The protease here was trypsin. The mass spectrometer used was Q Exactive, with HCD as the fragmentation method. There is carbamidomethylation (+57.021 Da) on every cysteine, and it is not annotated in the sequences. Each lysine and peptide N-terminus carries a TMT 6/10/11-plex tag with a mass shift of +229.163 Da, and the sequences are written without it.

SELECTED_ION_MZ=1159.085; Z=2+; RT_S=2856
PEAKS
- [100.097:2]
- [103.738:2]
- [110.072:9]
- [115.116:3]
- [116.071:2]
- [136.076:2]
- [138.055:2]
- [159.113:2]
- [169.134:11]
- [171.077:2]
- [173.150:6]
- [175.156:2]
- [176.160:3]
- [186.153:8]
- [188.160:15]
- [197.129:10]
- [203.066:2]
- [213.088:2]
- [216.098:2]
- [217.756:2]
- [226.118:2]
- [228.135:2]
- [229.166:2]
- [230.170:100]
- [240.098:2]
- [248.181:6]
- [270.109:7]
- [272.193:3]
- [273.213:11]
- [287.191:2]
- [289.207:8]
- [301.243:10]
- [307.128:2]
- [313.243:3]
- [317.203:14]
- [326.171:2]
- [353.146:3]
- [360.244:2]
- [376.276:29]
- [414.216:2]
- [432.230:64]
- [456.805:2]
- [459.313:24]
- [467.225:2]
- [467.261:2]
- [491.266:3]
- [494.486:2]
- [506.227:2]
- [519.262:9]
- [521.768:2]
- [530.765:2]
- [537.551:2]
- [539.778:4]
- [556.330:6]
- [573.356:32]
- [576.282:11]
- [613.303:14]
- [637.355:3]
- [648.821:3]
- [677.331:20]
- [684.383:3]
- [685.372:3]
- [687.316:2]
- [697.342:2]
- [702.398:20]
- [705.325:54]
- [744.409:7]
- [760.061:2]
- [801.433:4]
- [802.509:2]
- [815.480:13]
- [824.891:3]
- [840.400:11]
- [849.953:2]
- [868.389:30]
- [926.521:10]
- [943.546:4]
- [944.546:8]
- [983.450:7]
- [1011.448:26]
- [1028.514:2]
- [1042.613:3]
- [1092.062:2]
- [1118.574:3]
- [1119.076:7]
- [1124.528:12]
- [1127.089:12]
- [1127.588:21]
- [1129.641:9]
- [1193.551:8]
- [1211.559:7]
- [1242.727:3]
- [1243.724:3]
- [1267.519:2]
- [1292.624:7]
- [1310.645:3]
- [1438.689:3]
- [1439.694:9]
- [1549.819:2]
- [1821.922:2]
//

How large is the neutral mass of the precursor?
The m/z less the proton mass (1.00728), all multiplied by 2, is 2316.155 Da.

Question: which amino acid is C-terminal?
K = lysine.

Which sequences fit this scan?
- SDSGEYE[Methyl]LSVQIENM[Oxidation]K 90%

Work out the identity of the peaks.
whole tag (230.170), b2 (432.230), b5 (705.325), y3-64 (573.356), b6 (868.389), y1 (376.276), b7 (1011.448), y2-64 (459.313), precursor-64^2 M+1 (1127.588), y4-64 (702.398), a5 (677.331), b1 (317.203), y5-64 (815.480), precursor-64^2 (1127.089), b8 (1124.528), b4 (576.282), y8-64 (1129.641), b3 (519.262), a1 (289.207), b9-18 (1193.551), b9 (1211.559), a7 (983.450), b10-18 (1292.624), y6-64 (943.546), y9-64 M+1 (1243.724), b11 (1438.689), y9-64 (1242.727), y3 (637.355), a3 (491.266), y7-64 (1042.613), b5-18 (687.316), imm(Y) (136.076), b2-18 (414.216)

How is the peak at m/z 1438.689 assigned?
m/z 1438.689 is assigned as b11, that is, the first 11 residues (SDSGEYELSVQ), charge 1+.

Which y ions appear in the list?
y1 and y3.